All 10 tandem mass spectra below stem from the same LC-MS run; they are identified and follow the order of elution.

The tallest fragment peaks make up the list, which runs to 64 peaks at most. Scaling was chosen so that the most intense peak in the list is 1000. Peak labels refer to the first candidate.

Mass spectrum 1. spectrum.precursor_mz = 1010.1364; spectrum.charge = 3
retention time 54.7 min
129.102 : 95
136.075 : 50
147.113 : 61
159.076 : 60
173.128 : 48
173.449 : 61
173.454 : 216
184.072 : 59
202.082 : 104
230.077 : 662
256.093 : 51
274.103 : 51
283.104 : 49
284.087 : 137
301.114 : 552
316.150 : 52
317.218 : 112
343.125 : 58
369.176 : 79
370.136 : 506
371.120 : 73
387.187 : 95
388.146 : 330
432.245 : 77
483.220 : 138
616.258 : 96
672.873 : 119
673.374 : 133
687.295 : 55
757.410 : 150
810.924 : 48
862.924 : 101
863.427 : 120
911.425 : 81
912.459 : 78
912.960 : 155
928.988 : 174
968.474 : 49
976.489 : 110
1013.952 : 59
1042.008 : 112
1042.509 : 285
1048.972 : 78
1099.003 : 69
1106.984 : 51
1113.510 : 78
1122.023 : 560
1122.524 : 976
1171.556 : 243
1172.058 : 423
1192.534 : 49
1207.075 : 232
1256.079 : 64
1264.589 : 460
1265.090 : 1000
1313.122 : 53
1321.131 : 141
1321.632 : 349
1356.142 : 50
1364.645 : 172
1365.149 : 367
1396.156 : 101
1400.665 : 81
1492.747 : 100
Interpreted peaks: y1-18 129.10; y1 147.11; internal AS 159.08; a2 202.08; b2 230.08; internal DAS-18 256.09; internal DAS 274.10; b3-18 283.10; b3-17 284.09; b3 301.11; internal SID 316.15; y3 317.22; b4-18 370.14; b4-17 371.12; internal DASI 387.19; b4 388.15; y4 432.25; b5-18 483.22; b6 616.26; b7 687.30; y7 757.41; y16^2+ 862.92; y16^2+ isotope 863.43; y17^2+ 912.46; y17^2+ isotope 912.96; y18^2+ 976.49; y19^2+ 1042.01; y20-17^2+ 1113.51; y20^2+ 1122.02; y20^2+ isotope 1122.52; y21^2+ 1171.56; y21^2+ isotope 1172.06; y22^2+ 1207.08; y23-17^2+ 1256.08; y23^2+ 1264.59; y23^2+ isotope 1265.09; y24^2+ 1321.13; y24^2+ isotope 1321.63; y25-17^2+ 1356.14; y25^2+ 1364.65; y25^2+ isotope 1365.15
Best match: NDASIDAVC[Carbamidomethyl]MQVC[Carbamidomethyl]ESAGGLRHPVEDVAK
Confidence: 99%
Alternative assignments: none found
Precursor mass error: +0.8 ppm | Intensity explained: 82%

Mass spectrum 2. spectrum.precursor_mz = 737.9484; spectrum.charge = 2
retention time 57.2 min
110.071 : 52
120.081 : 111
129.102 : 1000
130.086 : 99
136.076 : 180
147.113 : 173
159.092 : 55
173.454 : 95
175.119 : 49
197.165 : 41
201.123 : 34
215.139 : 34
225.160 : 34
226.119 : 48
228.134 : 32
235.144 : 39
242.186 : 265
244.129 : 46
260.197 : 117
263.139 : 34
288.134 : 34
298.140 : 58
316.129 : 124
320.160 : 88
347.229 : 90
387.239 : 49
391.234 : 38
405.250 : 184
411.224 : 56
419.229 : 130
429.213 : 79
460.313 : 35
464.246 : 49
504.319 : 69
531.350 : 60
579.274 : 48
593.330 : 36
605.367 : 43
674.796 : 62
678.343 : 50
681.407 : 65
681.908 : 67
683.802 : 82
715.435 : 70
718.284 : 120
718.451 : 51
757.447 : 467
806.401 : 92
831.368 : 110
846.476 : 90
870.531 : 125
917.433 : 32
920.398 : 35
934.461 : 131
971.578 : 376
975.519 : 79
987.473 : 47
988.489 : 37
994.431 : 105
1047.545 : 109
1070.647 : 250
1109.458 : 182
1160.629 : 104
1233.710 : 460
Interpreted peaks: y1-18 129.10; y1-17 130.09; imm. Y 136.08; y1 147.11; internal VT 201.12; internal TL 215.14; b2-17 225.16; internal YV-28 235.14; b2 242.19; y2 260.20; internal YV 263.14; internal PEA 298.14; y3 347.23; b3-18 387.24; internal KYV 391.23; b3 405.25; internal LPEA 411.22; y4 460.31; b4 504.32; y5 531.35; b5 605.37; y12^2+ 681.41; y12^2+ isotope 681.91; b6 718.45; y7 757.45; y8 870.53; y9 971.58; y10 1070.65; y11 1233.71
Best match: LKYVTLPEAISLK
Confidence: 99%
Alternative assignments: none found
Precursor mass error: +1.1 ppm | Intensity explained: 63%
Probably mixed in: WELLQQVDTSTR [z=2] - y1 175.12; b2 316.13; b3 429.21; y4 464.25; y5 579.27; y6 678.34; y7 806.40; y8 934.46; y9 1047.55; y10 1160.63

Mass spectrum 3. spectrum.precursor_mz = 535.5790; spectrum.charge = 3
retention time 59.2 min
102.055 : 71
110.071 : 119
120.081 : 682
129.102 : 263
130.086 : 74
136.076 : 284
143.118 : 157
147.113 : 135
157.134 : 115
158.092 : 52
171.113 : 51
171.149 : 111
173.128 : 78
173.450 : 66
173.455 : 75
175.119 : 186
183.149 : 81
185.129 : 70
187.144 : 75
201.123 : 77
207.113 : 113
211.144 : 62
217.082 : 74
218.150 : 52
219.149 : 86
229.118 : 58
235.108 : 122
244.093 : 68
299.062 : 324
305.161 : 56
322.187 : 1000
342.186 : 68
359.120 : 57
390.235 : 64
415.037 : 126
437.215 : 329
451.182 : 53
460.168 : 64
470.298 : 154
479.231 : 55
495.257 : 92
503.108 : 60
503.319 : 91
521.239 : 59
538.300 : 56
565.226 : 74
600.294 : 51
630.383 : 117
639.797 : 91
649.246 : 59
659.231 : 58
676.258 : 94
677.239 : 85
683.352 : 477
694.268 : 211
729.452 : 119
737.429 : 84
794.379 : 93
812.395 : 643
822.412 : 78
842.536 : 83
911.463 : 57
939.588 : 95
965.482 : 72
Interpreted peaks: imm. E 102.06; imm. F 120.08; imm. Y 136.08; y1-17 158.09; y1 175.12; internal EV-28 201.12; a2 207.11; internal TD 217.08; internal EV 229.12; b2 235.11; internal NE 244.09; y2-17 305.16; y2 322.19; internal DNE 359.12; y3 437.22; b4 451.18; internal TDNE 460.17; b5 565.23; b6-18 676.26; b6-17 677.24; y5 683.35; b6 694.27; y6-18 794.38; y6 812.40; y7 911.46
Best match: YATDNEVEFVDFR
Confidence: 99%
Alternative assignments: none found
Precursor mass error: -0.2 ppm | Intensity explained: 58%

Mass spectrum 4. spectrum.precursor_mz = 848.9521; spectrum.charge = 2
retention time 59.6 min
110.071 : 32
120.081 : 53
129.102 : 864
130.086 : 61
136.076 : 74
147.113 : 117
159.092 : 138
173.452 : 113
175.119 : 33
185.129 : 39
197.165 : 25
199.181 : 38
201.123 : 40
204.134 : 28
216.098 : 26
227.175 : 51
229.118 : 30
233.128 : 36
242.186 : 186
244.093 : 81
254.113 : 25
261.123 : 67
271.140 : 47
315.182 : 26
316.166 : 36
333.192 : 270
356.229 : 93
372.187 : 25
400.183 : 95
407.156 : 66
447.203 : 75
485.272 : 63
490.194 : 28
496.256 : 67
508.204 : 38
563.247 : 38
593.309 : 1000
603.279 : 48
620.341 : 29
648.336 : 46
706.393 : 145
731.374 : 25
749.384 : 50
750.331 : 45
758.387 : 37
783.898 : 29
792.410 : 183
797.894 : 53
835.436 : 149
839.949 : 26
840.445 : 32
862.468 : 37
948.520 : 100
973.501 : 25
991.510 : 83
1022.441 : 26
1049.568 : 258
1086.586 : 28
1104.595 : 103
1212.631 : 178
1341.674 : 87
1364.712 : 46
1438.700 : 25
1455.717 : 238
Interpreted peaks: y1-18 129.10; y1-17 130.09; imm. Y 136.08; y1 147.11; imm. W 159.09; internal NE-28 216.10; internal PY-28 233.13; b2 242.19; internal NE 244.09; internal PY 261.12; y2-18 315.18; y2-17 316.17; y2 333.19; b3 356.23; internal KNE 372.19; internal NEY 407.16; internal PYW 447.20; b4 485.27; y3 496.26; internal NEYT 508.20; y4 593.31; a5 620.34; b5 648.34; y5 706.39; b6-18 731.37; b6 749.38; y12-17^2+ 783.90; y12^2+ 792.41; y6 835.44; parent-18^2+ 839.95; parent-17^2+ 840.45; b7 862.47; y7 948.52; b8-18 973.50; b8 991.51; y8 1049.57; b9-18 1086.59; b9 1104.60; y9 1212.63; y10 1341.67; b11 1364.71; y11-17 1438.70; y11 1455.72
Best match: IKNEYTIEIPYWK
Confidence: 99%
Alternative assignments: none found
Precursor mass error: +1.4 ppm | Intensity explained: 85%

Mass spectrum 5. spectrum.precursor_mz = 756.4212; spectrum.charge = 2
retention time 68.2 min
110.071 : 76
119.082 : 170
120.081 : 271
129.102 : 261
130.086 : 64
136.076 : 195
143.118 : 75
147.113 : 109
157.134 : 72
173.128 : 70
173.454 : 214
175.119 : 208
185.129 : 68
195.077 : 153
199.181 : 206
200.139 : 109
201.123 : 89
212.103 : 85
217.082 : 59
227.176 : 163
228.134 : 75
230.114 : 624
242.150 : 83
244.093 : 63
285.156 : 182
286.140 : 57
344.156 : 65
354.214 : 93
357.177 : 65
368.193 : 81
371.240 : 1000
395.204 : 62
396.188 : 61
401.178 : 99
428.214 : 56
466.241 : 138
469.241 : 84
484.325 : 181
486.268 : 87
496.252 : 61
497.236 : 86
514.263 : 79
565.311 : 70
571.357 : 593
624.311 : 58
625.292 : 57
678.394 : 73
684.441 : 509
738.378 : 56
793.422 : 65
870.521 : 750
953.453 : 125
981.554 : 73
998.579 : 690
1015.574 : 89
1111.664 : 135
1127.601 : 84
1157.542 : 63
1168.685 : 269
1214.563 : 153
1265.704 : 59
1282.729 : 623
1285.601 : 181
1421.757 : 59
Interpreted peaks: internal LS-28 173.13; y1 175.12; internal LS 201.12; b2-18 212.10; b2 230.11; internal LQ 242.15; internal NGL 285.16; b3 344.16; y3-17 354.21; y3 371.24; b4 401.18; y4 484.33; a5 486.27; b5-18 496.25; b5-17 497.24; b5 514.26; y5 571.36; b6-18 624.31; b6-17 625.29; y6 684.44; y7 870.52; y8-17 981.55; y8 998.58; y9 1111.66; y10 1168.69; y11-17 1265.70; y11 1282.73
Best match: TQNGLQWLSIPVR
Confidence: 99%
Alternative assignments: none found
Precursor mass error: +1.5 ppm | Intensity explained: 63%
Probably mixed in: LLAGGFC[Carbamidomethyl]DLVAYGR [z=2] - b2 227.18; y3 395.20; y4 466.24; y5 565.31; y6 678.39; y7 793.42; y8 953.45; y10 1157.54; y11 1214.56; y12 1285.60

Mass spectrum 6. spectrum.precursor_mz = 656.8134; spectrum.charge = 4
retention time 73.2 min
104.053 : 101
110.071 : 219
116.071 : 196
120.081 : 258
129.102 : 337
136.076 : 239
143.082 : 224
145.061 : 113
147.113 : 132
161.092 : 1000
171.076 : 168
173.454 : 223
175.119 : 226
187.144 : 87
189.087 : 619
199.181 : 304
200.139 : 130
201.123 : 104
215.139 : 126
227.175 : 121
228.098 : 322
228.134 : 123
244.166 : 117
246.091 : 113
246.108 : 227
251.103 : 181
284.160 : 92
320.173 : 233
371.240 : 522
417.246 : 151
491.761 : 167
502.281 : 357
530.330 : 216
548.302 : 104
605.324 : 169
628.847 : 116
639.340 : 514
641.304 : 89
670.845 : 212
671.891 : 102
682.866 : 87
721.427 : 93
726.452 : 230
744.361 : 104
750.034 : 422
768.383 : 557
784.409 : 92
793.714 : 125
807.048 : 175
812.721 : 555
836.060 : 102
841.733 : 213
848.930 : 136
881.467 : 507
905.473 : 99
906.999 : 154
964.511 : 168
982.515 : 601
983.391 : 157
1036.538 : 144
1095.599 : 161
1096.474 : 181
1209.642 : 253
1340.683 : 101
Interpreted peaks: imm. M 104.05; imm. H 110.07; internal SG 145.06; a2 161.09; b2-18 171.08; y1 175.12; internal LT-28 187.14; b2 189.09; internal NI-28 200.14; internal LT 215.14; b3-18 228.10; internal NI 228.13; internal MN 246.09; b3 246.11; y5^2+ 320.17; y3 371.24; y8^2+ 491.76; y4 502.28; y9^2+ 548.30; y10^2+ 605.32; y5 639.34; y11^2+ 670.85; y19^3+ 750.03; y6 768.38; y13^2+ 784.41; y20^3+ 793.71; y21^3+ 812.72; y22^3+ 841.73; y14^2+ 848.93; y7 881.47; y15^2+ 905.47; y8-18 964.51; y8 982.52; y9 1095.60; y10 1209.64; y11 1340.68
Best match: TSGMGEDHLENIMNLTLEHMPVR
Confidence: 99%
Alternative assignments: none found
Precursor mass error: +2.0 ppm | Intensity explained: 68%

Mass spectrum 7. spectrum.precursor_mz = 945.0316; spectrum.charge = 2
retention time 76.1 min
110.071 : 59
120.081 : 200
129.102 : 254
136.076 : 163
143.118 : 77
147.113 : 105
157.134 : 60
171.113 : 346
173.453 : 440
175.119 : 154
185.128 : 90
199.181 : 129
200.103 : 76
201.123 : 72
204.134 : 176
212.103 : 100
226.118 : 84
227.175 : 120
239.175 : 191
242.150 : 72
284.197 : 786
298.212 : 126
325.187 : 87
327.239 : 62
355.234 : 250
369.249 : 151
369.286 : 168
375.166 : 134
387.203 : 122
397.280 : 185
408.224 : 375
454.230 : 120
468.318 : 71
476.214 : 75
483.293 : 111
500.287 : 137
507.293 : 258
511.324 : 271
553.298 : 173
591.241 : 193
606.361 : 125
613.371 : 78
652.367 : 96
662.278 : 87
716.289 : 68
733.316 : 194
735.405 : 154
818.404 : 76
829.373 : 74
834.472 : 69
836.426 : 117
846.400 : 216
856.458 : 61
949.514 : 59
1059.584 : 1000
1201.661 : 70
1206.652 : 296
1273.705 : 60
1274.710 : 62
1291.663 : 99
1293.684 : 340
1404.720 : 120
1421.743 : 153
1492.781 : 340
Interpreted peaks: imm. F 120.08; y1-18 129.10; a2 143.12; y1 147.11; internal AL-28 157.13; b2 171.11; internal AL 185.13; internal LI-28 199.18; internal AQ 200.10; y2 204.13; internal PQ 226.12; internal LI 227.18; b3 284.20; internal ALI 298.21; internal PQV 325.19; internal ALIA 369.25; a4 369.29; b4 397.28; y4 408.22; internal PQVE 454.23; b5 468.32; y5 507.29; internal PQVEV 553.30; y6 606.36; internal PQVEVV 652.37; y7 735.41; y8 834.47; y10 1059.58; y11 1206.65; y12 1293.68; y13-17 1404.72; y13 1421.74; y14 1492.78
Best match: VALIAQSFPQVEVVGFGK
Confidence: 99%
Alternative assignments: none found
Precursor mass error: +1.5 ppm | Intensity explained: 64%

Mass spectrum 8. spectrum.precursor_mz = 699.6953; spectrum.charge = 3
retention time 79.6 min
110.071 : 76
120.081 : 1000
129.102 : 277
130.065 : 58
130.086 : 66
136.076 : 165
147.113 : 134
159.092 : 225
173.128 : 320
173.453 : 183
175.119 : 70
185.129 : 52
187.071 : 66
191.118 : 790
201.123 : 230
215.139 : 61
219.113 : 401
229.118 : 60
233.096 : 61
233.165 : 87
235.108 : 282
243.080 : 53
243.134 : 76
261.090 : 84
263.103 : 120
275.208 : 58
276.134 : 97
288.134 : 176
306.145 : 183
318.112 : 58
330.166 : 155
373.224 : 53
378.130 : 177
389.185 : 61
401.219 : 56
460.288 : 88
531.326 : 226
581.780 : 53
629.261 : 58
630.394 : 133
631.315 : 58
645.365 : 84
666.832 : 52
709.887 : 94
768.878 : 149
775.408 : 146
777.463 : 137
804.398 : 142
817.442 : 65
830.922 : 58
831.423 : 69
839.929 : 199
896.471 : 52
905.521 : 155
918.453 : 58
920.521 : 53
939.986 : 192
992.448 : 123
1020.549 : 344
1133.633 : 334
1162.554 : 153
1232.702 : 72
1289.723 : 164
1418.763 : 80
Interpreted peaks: imm. F 120.08; y1-18 129.10; y1-17 130.09; y1 147.11; internal SI-28 173.13; internal EG 187.07; a2 191.12; internal SI 201.12; internal IE-28 215.14; b2 219.11; internal ID 229.12; internal EM-28 233.10; internal FS 235.11; internal EM-18 243.08; internal IE 243.13; internal EM 261.09; y2 275.21; internal QF 276.13; b3-18 288.13; b3 306.15; internal MEG 318.11; internal SIE 330.17; b4-18 401.22; y4 460.29; y5 531.33; y6 630.39; y12^2+ 645.37; y13^2+ 709.89; y14^2+ 775.41; y7 777.46; y15-18^2+ 830.92; y15-18^2+ isotope 831.42; y15^2+ 839.93; y16^2+ 896.47; y8 905.52; y17^2+ 939.99; y9 1020.55; y10 1133.63; y11 1232.70; y12 1289.72; y13 1418.76
Best match: AFSIEMEGVIDQFVANAKK
Confidence: 99%
Alternative assignments: none found
Precursor mass error: +1.4 ppm | Intensity explained: 76%

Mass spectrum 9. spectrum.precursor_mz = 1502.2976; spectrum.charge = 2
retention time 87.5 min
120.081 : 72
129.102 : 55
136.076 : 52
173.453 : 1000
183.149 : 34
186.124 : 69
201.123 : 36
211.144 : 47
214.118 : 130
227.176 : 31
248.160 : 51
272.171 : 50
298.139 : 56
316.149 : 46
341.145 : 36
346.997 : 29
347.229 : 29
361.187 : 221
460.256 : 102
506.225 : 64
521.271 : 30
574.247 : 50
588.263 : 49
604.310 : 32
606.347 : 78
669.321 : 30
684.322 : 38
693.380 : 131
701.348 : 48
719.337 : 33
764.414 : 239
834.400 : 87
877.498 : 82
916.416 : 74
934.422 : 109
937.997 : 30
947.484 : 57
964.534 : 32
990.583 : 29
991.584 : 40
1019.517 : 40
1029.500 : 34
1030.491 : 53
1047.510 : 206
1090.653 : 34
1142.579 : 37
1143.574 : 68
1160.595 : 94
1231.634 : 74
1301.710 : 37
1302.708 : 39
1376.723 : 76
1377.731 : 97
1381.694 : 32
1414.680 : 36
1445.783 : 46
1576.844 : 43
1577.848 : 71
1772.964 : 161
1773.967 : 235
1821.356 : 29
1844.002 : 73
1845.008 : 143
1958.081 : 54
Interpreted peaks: imm. F 120.08; y1-18 129.10; a2 186.12; internal SI 201.12; b2 214.12; internal LI 227.18; y2 248.16; y3 347.23; b3 361.19; b4 460.26; b6 604.31; y6 606.35; y7 693.38; b7 719.34; y8 764.41; y9 877.50; b9-18 916.42; b9 934.42; y10 990.58; a10 1019.52; b10-18 1029.50; b10-17 1030.49; b10 1047.51; b11-18 1142.58; b11-17 1143.57; b11 1160.60; b12 1231.63; y14 1376.72; y14 isotope 1377.73; y16 1576.84; y16 isotope 1577.85; y18 1772.96; y18 isotope 1773.97; y19 1844.00; y19 isotope 1845.01
Best match: NVFVGSDSQLIAPVSIGDDVLIASGTTVTK
Confidence: 99%
Alternative assignments: none found
Precursor mass error: -0.2 ppm | Intensity explained: 58%

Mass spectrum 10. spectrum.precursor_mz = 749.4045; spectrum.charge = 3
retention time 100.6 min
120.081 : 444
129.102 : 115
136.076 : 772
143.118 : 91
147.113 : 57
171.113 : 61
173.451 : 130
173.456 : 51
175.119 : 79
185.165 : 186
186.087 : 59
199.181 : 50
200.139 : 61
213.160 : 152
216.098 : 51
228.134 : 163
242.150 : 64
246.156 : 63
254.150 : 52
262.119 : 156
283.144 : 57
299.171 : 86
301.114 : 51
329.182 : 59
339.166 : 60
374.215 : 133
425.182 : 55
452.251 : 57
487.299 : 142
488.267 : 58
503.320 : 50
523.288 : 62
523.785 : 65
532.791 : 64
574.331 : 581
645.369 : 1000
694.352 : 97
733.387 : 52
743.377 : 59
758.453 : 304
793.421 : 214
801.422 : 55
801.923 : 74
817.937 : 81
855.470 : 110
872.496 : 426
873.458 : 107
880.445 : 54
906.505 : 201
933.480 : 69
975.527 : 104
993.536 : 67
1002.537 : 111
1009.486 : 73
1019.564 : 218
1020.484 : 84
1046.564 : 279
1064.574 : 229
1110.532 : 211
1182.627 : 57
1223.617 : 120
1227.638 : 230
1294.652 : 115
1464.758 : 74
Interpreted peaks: imm. F 120.08; imm. Y 136.08; y1 175.12; internal VI-28 185.17; internal NL-28 200.14; internal VI 213.16; b2 216.10; internal NL 228.13; internal LQ 242.15; y2 246.16; internal FN 262.12; internal NLA 299.17; b3 329.18; b6-17^2+ 339.17; y3 374.22; internal YFN 425.18; y4 487.30; b9-18^2+ 488.27; b10-18^2+ 523.79; b10^2+ 532.79; y5 574.33; y6 645.37; b6 694.35; y7 758.45; b7 793.42; b14^2+ 801.42; b14^2+ isotope 801.92; y8-17 855.47; y8 872.50; b8 906.51; b9-18 975.53; b9 993.54; y9-17 1002.54; y9 1019.56; b10-18 1046.56; b10 1064.57; y10 1182.63; b11 1227.64
Best match: NTLIHDVISAYFNLASLQAR
Confidence: 99%
Alternative assignments: none found
Precursor mass error: +2.7 ppm | Intensity explained: 78%

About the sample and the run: The study covers Sulfurospirillum multivorans and Sulfurospirillum cavolei NBRC 109482. Protein cleavage by trypsin. Note that the data were acquired on Orbitrap Fusion with HCD fragmentation.